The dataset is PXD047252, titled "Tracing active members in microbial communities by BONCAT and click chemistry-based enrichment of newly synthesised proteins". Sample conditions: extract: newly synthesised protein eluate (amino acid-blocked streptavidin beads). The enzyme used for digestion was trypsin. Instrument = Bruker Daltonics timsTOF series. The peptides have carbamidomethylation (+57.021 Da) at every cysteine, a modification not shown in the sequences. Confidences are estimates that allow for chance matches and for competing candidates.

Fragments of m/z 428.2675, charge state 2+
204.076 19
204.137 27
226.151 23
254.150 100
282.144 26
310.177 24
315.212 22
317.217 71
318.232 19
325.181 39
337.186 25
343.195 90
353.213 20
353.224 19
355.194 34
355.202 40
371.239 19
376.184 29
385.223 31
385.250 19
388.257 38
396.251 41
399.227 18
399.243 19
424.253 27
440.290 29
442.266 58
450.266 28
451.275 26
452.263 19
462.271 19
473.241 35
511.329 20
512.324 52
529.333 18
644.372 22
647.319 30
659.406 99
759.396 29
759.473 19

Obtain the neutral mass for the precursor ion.
That works out to 854.520 Da: (m/z − 1.00728) × 2.

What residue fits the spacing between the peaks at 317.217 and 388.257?
The gap equals 71.040 and corresponds to alanine (A), which has a residue mass of 71.037.

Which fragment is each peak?
204.137 → y2
226.151 → a3
254.150 → b3
317.217 → y3
337.186 → b4-H2O
343.195 → internal GTLA
355.194 → b4
388.257 → y4
450.266 → b5-H2O
659.406 → y7

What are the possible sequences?
PVGTLAIGK - 0.99

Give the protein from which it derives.
N5-carboxyaminoimidazole ribonucleotide mutase (purE, P0AG19, Escherichia coli), residues 115 to 123.